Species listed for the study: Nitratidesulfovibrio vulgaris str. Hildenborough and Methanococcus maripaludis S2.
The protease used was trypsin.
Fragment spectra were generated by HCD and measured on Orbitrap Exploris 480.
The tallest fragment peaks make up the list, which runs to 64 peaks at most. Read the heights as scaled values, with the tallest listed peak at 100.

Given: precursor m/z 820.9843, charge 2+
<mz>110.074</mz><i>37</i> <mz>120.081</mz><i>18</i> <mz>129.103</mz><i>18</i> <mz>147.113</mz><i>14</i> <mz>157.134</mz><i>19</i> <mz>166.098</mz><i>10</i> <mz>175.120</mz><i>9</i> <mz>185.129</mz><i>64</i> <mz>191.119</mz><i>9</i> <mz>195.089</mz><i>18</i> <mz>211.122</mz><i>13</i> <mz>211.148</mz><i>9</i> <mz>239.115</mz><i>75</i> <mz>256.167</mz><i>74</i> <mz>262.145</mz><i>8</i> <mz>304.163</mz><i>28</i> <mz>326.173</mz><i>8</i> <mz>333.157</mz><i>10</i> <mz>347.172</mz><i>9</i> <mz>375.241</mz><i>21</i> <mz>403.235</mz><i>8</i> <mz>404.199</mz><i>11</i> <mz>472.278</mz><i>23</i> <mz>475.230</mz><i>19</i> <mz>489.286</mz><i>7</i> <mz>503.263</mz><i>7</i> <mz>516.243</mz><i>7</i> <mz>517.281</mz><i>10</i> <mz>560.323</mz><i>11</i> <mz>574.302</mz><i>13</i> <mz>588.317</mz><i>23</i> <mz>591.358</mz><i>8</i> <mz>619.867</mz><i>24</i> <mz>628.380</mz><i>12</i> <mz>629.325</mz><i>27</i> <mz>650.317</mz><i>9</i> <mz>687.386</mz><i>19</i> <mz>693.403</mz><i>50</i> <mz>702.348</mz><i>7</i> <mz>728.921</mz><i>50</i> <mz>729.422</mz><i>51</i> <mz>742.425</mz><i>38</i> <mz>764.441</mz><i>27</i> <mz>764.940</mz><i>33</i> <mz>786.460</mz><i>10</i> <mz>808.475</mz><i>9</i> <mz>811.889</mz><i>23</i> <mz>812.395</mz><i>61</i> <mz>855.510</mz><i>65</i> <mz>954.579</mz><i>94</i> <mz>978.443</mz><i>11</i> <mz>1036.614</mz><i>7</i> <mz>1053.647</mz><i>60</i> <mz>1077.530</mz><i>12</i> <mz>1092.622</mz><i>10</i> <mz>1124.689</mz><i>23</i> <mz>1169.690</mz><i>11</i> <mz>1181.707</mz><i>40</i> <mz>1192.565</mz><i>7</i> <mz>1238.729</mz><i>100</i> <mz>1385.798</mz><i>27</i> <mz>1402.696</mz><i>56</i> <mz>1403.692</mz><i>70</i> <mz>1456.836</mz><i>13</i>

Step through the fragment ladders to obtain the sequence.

With m/z 820.9843 and charge 2+, the precursor has a neutral mass of 1639.954 Da.

y ions, from the C-terminus, starting at water plus a proton (19.018):
y1 147.113: +128.095 = K
y2 262.145: +115.032 = D
y4 472.278: +210.133 = a gap consistent with L/I + P
y5 628.380: +156.102 = R
y6 742.425: +114.045 = N
y7 855.510: +113.085 = L/I
y8 954.579: +99.069 = V
y9 1053.647: +99.068 = V
y10 1124.689: +71.042 = A
y11 1181.707: +57.018 = G
y12 1238.729: +57.022 = G
y13 1385.798: +147.069 = F
y14 1456.836: +71.038 = A
Going from the last y ion to the whole peptide (MH+): 184.13 = a gap consistent with A + L/I

b ions, from the N-terminus, starting at a proton (1.007):
b2 185.129: +184.122 = a gap consistent with A + L/I
b3 256.167: +71.038 = A
b4 403.235: +147.068 = F
b 517.281: +114.046 = a gap consistent with N, or G + G
b 588.317: +71.036 = A
b 687.386: +99.069 = V
b 786.460: +99.074 = V
b 1169.690: +383.230 = an unassigned stretch

The steps fix [184.122 Da]AFGGAVVLNR[210.133 Da]DK, where a mass stands for residues that they leave open. Read L as L or I.

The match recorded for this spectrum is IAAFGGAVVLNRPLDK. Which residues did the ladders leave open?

- IA: calculated 184.121, observed 184.122
- PL: calculated 210.137, observed 210.133
Its calculated mass is 1639.941 Da, and the precursor gives 1639.954.

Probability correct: 99%
Peak assignments: F immonium (120.08) | y1-H2O+ (129.10) | y1+ (147.11) | a2+ (157.13) | b2+ (185.13) | b3+ (256.17) | y2+ (262.15) | internal-PLD (326.17) | internal-AFGG (333.16) | internal-AAFG (347.17) | a4+ (375.24) | b4+ (403.24) | y4+ (472.28) | a6+ (489.29) | b6+ (517.28) | a7+ (560.32) | b7+ (588.32) | y11++ (591.36) | y12++ (619.87) | y5+ (628.38) | b8+ (687.39) | y13++ (693.40) | y14++ (728.92) | y14++ isotope (729.42) | y6+ (742.43) | y15++ (764.44) | y15++ isotope (764.94) | b9+ (786.46) | y7+ (855.51) | y8+ (954.58) | y9-NH3+ (1036.61) | y9+ (1053.65) | y10+ (1124.69) | b12+ (1169.69) | y11+ (1181.71) | y12+ (1238.73) | y13+ (1385.80) | y14+ (1456.84)
Apparently also in the isolation window: HTPLDVAYDLPDER (2+, m/z 820.91): y1+ (175.12) | b2+ (239.12) | y2+ (304.16) | y4+ (516.24) | y5+ (629.33) | y9+ (1077.53) | y12+ (1402.70)